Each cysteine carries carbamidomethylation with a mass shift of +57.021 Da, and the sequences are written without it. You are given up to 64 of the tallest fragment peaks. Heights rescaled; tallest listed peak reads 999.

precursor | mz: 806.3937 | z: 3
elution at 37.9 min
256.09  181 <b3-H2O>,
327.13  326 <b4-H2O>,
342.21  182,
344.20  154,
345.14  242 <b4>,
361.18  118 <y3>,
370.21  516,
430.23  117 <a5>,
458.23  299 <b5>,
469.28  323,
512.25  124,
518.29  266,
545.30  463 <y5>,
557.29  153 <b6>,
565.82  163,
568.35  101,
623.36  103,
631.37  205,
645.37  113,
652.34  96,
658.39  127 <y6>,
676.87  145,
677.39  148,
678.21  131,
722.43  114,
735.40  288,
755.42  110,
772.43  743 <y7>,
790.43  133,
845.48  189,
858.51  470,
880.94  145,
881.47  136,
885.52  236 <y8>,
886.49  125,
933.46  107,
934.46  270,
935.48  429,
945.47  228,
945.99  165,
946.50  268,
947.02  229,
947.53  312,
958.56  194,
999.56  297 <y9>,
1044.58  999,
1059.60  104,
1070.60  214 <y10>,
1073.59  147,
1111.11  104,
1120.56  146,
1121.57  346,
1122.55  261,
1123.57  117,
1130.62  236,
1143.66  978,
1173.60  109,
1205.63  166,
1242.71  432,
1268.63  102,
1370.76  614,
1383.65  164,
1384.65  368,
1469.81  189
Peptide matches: {"DASAIVCATDDDLANLNIALDAR": 0.90}
PTMs: only the fixed ones
Molecular formula: C99H165N29O39S
Mass error: +2.2 ppm
Share of listed intensity explained: 22%
From protein: TrkA family protein (MXAN_5903, Q1CZY3)
Measured neutral mass: 2416.159 Da
Order not shown by the fragments: D1-A4, C7-L13, A19-L20, D21-R23
Another precursor seems to contribute: LQQVVWNLLSNAVK (2+), giving b3 370.21, b4 469.28, y5 518.29, b5 568.35, y8 858.51, y9 1044.58, y10 1143.66

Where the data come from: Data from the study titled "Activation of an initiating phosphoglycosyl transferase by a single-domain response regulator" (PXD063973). This sample is of Myxococcus xanthus DK 1622 origin. The sample: strain: DK1622 background; material: cells. Digestion protease: trypsin. Precursors were fragmented using HCD; instrument: Orbitrap Exploris 480.